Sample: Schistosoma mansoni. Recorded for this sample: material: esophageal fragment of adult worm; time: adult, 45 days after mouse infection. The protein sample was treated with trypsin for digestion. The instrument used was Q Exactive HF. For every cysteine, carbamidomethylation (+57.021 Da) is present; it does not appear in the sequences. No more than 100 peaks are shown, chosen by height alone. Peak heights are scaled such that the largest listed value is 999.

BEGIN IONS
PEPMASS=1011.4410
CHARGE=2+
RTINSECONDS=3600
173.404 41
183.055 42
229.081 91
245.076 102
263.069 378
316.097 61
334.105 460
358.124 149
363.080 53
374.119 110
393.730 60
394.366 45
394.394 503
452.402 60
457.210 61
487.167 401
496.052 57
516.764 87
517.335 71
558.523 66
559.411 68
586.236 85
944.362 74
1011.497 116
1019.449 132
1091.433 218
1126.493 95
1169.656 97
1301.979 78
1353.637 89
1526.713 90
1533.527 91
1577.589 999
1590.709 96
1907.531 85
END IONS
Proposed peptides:
#1 DM(+15.99)AVATGGIVFGDEADM(+15.99)YK - good, 90%
Mods: oxidation on M2 and oxidation on M17
Elemental formula: C86H132N20O32S2
Calculated mass: 2020.8758 Da
Matched intensity: 25%
From protein: Heat shock protein HSP60, putative (A0A3Q0KC41)
Residues the ladder does not order: D1-M2, V4-V10, G12-D16, M17-K19
Peak identities:
m/z 263.07: b2
m/z 316.10: b3-H2O
m/z 334.11: b3
m/z 457.21: y3
m/z 944.36: y8
m/z 1091.43: y9
m/z 1126.49: y10-CH4SO